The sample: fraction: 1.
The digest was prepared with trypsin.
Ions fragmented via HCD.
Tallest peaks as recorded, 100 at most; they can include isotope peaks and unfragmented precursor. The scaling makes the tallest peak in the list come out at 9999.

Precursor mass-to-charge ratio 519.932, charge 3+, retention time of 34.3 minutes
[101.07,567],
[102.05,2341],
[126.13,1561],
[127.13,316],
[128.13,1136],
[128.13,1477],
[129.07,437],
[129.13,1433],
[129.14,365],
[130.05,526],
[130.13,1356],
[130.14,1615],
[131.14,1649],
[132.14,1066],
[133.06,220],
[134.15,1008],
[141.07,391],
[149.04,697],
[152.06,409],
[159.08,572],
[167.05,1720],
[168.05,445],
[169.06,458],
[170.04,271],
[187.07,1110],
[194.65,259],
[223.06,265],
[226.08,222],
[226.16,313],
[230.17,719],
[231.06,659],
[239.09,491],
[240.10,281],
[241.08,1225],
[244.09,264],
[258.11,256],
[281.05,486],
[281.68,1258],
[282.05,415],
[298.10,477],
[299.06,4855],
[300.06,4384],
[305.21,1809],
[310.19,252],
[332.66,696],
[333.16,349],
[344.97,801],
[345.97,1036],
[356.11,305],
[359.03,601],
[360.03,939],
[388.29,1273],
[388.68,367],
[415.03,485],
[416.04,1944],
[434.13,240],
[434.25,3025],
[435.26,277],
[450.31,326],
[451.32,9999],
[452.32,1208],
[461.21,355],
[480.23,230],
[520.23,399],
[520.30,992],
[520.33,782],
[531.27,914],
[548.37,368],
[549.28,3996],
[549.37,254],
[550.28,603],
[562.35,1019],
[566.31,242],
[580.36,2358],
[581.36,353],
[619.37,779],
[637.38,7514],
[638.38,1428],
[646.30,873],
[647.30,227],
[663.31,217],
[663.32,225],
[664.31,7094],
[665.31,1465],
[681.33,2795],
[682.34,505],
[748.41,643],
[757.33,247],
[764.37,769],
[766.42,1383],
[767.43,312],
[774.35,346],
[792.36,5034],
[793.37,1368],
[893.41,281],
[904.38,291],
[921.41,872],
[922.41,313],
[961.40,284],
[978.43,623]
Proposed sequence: [+304.2071]-EDDQEGEK[+304.2071]
Reliability: 99%
Elemental formula: C52[13C]14H106N12[15N]4O26
Theoretical neutral mass: 1556.7815 Da
Matched intensity: 69%
Termini: one end was not made by the enzyme
Order taken from the database: none
Fragment assignments: 451.32 = y1, 226.16 = y1++, 580.36 = y2, 637.38 = y3, 766.42 = y4, 434.25 = b1, 549.28 = b2, 664.31 = b3, 792.36 = b4, 921.41 = b5, 978.43 = b6, 562.35 = y2-H2O, 281.68 = y2-H2O++, 619.37 = y3-H2O, 310.19 = y3-H2O++, 748.41 = y4-H2O, 531.27 = b2-H2O, 646.30 = b3-H2O, 774.35 = b4-H2O, 904.38 = b5-NH3, 961.40 = b6-NH3, 764.37 = a4, 893.41 = a5, 159.08 = int(EG-CO), 169.06 = int(EG-H2O), 187.07 = int(EG), 231.06 = int(DD), 240.10 = int(QE-H2O), 244.09 = int(DQ), 258.11 = int(QE), 101.07 = immonium Q, 102.05 = immonium E, 305.21 = cleaved tag, 126.13 = tag reporter, 127.13 = tag reporter, 128.13 = tag reporter, 128.13 = tag reporter, 129.13 = tag reporter, 129.14 = tag reporter, 130.13 = tag reporter, 130.14 = tag reporter, 131.14 = tag reporter, 132.14 = tag reporter, 134.15 = tag reporter, 435.26 = b1 isotope, 452.32 = y1 isotope, 550.28 = b2 isotope, 581.36 = y2 isotope, 638.38 = y3 isotope, 647.30 = b3-H2O isotope, 665.31 = b3 isotope, 767.43 = y4 isotope, 793.37 = b4 isotope, 922.41 = b5 isotope